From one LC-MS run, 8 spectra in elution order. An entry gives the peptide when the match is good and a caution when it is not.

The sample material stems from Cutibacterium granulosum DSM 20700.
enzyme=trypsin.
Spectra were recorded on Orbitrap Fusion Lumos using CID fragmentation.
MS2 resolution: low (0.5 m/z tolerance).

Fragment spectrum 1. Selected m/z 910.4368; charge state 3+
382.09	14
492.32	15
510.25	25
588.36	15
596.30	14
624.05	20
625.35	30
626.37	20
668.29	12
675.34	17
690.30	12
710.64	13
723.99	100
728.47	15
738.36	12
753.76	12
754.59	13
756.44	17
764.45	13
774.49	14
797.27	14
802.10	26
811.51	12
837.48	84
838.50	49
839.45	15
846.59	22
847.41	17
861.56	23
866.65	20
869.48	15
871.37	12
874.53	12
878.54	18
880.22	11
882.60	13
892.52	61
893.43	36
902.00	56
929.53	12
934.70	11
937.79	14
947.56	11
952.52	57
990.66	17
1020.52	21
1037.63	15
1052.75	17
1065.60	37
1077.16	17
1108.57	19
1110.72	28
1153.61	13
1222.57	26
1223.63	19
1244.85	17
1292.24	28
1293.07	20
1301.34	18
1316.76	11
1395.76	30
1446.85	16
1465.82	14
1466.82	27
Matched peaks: 492.32 [y4-H2O], 510.25 [y4], 625.35 [y5], 811.51 [b15^2], 837.48 [y7], 838.50 [y7+i], 1020.52 [y19^2 or y9-NH3], 1037.63 [y9], 1077.16 [y20^2], 1108.57 [y10], 1110.72 [b21^2], 1223.63 [y11], 1244.85 [y23^2], 1292.24 [b24^2 or y24-H2O^2], 1301.34 [y24^2], 1316.76 [b12-H2O], 1395.76 [y13], 1466.82 [y14]
Putative peptide: KLGYDIAVEHHAGDN[Deamidated]ASLPDDAYEK 85%; or another sequence or form 15%
Mass error: +9.9 ppm
Share of listed intensity explained: 32%

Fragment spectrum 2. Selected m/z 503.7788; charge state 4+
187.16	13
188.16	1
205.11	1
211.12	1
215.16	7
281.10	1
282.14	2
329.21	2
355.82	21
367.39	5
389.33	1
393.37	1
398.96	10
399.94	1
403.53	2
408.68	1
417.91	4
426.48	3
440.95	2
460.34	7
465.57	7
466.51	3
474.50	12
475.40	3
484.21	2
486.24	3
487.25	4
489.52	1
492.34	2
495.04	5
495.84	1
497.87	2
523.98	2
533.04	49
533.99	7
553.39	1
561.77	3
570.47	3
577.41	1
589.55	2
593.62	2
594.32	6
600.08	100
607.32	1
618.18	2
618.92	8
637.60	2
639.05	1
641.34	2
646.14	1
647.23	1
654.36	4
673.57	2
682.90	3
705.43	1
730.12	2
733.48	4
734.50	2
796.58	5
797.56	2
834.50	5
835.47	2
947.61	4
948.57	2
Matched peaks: 187.16 [a2], 215.16 [b2], 355.82 [y10^3], 367.39 [y7^2], 417.91 [b8^2], 474.50 [b9^2], 533.04 [y10^2], 589.55 [y11^2], 600.08 [y17^3], 730.12 [y14^2], 733.48 [y7], 734.50 [y7+i], 834.50 [b8], 835.47 [b8+i], 947.61 [b9], 948.57 [b9+i]
Putative peptide: TINSHPALLPSFPGIHGPR with an M+1 precursor 99%
Share of listed intensity explained: 64%
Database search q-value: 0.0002
Protein: Phosphoribosylglycinamide formyltransferase (purN, U1EX13)
Residues: 104-122

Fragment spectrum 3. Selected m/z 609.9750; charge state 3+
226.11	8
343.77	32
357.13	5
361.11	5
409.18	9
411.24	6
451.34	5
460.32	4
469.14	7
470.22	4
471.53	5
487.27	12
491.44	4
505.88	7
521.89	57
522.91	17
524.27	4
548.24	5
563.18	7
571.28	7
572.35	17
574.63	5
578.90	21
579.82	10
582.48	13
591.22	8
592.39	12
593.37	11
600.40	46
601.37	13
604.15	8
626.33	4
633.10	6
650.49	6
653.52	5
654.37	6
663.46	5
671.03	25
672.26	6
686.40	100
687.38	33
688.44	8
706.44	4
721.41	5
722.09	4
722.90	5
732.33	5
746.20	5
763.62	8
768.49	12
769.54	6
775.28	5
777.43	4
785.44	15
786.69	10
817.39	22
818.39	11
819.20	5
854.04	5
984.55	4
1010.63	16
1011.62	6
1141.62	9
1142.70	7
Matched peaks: 343.77 [y6^2], 409.18 [y7^2], 460.32 [y4], 487.27 [b5], 505.88 [b10^2], 521.89 [y9^2], 572.35 [a6 or y5-NH3], 578.90 [y10^2], 600.40 [b6], 601.37 [b6+i], 654.37 [b7-NH3], 671.03 [y12^2], 686.40 [y6], 687.38 [y6+i], 706.44 [y13^2], 763.62 [y14^2], 785.44 [b8], 817.39 [y7], 818.39 [y7+i], 1010.63 [b10], 1011.62 [b10+i], 1141.62 [b11], 1142.70 [b11+i]
Putative peptide: STINAIANPQMPEVGER with an M+1 precursor 99%
Share of listed intensity explained: 64%
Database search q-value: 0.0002
Protein: Polyribonucleotide nucleotidyltransferase (pnp, U1F923)
Residues: 639-655

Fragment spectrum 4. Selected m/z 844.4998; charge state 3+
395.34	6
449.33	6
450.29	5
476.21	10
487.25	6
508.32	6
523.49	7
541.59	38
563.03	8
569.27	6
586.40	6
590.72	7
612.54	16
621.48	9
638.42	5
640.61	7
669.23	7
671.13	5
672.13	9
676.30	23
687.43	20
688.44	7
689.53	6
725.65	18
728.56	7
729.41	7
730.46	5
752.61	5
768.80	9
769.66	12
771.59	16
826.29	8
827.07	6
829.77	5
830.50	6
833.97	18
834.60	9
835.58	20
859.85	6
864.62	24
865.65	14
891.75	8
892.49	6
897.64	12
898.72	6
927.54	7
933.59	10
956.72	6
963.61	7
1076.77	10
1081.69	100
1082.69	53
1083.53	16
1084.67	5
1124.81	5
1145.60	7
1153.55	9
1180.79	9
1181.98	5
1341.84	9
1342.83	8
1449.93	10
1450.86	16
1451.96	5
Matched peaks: 449.33 [y8^2], 508.32 [b5], 541.59 [y10^2], 586.40 [y5], 621.48 [b6], 640.61 [b12^2], 676.30 [b13^2], 687.43 [y6], 688.44 [y6+i], 725.65 [b14^2], 768.80 [y22^3], 833.97 [y16^2], 864.62 [b8], 865.65 [b8+i], 891.75 [y17^2], 897.64 [y8], 898.72 [y8+i], 933.59 [a9], 1081.69 [y10], 1082.69 [y10+i], 1180.79 [y11], 1181.98 [y11+i], 1449.93 [b14]
Putative peptide: LLPLALKDPGNFAVPSPITSVRPK with an M+1 precursor 90%
Share of listed intensity explained: 56%
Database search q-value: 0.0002

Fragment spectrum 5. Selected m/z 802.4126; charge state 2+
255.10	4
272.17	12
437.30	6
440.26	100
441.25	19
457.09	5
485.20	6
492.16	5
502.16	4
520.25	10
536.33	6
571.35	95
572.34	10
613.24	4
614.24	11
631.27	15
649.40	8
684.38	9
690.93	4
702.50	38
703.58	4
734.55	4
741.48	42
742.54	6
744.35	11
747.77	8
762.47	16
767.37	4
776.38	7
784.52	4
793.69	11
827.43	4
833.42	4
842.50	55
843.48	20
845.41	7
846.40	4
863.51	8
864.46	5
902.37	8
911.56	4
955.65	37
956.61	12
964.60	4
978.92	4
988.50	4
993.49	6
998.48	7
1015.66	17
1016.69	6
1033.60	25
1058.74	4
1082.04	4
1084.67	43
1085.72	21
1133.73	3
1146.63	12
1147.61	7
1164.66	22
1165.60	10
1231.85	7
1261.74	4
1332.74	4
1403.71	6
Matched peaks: 255.10 [y2-NH3], 272.17 [y2], 440.26 [y4], 441.25 [y4+i], 502.16 [b5-H2O], 520.25 [b5], 571.35 [y5], 572.34 [y5+i], 631.27 [b6-H2O], 649.40 [b6], 684.38 [y6], 702.50 [y13^2], 741.48 [y7], 742.54 [y7+i], 744.35 [b7-H2O], 762.47 [b7], 793.69 [prec-H2O^2], 842.50 [y8], 843.48 [y8+i], 845.41 [b8-H2O], 863.51 [b8], 864.46 [b8+i], 902.37 [b9-H2O], 955.65 [y9], 956.61 [y9+i], 1015.66 [b10-H2O], 1033.60 [b10], 1084.67 [y10], 1085.72 [y10+i], 1146.63 [b11-H2O], 1164.66 [b11], 1165.60 [b11+i], 1231.85 [y11], 1261.74 [b12], 1332.74 [b13], 1403.71 [y13]
Putative peptide: SLGN[Deamidated]FELTGLMPAPR 98%
Mass error: +1.9 ppm
Share of listed intensity explained: 83%
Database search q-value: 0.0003
Protein: Chaperone protein DnaK (dnaK, U1FCX6)
Residues: 425-439

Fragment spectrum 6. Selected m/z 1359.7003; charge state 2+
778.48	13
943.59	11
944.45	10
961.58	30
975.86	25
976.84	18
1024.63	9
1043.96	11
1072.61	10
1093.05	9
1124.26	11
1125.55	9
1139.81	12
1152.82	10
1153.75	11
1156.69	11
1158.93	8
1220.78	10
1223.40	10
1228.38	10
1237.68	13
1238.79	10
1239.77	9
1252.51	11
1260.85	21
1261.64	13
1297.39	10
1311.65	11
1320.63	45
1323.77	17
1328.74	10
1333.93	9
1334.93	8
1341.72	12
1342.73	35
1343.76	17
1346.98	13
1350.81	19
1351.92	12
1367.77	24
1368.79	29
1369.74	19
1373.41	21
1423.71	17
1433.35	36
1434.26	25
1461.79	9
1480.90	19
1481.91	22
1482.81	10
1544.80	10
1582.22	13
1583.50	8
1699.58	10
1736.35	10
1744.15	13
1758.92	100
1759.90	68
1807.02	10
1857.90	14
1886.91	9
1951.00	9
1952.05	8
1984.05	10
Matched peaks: 1220.78 [b11-NH3], 1237.68 [b11], 1238.79 [b11+i], 1367.77 [y12], 1480.90 [y13], 1544.80 [b14-H2O]
Putative peptide: TPKPLAQMQEILPDAYEQLTATMK with an M+1 precursor 25%; or TPKPLAQMQEILPDAYEQ[Deamidated]LTATMK 20%; or another sequence or form 55%
The extra dalton could be deamidation or an isotope peak.

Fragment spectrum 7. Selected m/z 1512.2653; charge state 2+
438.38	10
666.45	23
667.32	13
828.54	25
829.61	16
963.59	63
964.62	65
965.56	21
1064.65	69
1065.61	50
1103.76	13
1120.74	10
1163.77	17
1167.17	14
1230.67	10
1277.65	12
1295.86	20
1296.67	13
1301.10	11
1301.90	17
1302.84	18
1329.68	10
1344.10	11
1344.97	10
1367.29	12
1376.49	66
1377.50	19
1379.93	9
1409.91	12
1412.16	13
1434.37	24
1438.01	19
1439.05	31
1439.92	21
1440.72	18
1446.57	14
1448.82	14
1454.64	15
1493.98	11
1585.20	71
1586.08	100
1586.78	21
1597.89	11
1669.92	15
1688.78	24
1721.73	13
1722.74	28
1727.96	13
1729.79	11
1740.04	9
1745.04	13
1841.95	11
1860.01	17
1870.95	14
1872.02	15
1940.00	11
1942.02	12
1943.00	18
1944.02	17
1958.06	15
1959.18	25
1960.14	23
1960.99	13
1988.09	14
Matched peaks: 438.38 [y4], 666.45 [y6], 667.32 [y6+i], 963.59 [y9], 1064.65 [y10], 1065.61 [y10+i], 1163.77 [y11], 1277.65 [y12-NH3 or b14-H2O], 1295.86 [b14], 1296.67 [b14+i], 1669.92 [y15], 1727.96 [b18], 1841.95 [b19-NH3], 1870.95 [y18], 1872.02 [y18+i], 1940.00 [b20-H2O], 1942.02 [y19], 1958.06 [b20]
Putative peptide: SLAPLGPLALM[Oxidation]AGSGC[Carbamidomethyl]TNMVTPTVLDAGYK with an M+2 precursor 50%; or SLAPLGPLALM[Oxidation]AGSGC[Carbamidomethyl]TN[Deamidated]MVTPTVLDAGYK with an M+1 precursor 40%
The extra dalton could be deamidation or an isotope peak.

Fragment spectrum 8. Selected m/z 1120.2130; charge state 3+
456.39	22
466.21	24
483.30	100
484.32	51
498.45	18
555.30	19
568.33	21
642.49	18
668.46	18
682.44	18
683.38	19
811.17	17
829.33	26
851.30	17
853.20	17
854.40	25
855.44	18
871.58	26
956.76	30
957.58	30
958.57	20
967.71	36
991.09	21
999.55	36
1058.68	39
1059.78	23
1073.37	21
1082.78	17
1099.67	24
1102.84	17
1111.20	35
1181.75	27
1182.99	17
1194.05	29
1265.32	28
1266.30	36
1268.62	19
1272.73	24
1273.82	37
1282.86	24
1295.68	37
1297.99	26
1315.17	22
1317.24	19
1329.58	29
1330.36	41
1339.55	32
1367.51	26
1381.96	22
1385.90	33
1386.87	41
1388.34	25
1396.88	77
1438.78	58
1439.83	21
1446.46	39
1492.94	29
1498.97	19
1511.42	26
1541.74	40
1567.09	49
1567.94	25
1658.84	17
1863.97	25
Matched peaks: 466.21 [y4-NH3], 483.30 [y4], 568.33 [b5], 682.44 [b6], 829.33 [b14^2], 851.30 [y15^2], 854.40 [y8-NH3], 871.58 [y8], 999.55 [y9], 1082.78 [y28^3], 1295.68 [y22^2], 1339.55 [y23^2], 1381.96 [b24^2], 1438.78 [b25^2], 1567.09 [y27^2]
Putative peptide: IIIEVNSWQ[Deamidated]SEDLEGMHDVYQGFALPPNR 60%; or IIIEVN[Deamidated]SWQSEDLEGMHDVYQGFALPPNR 15%; or another sequence or form 25%
These differ only in where the modification sits.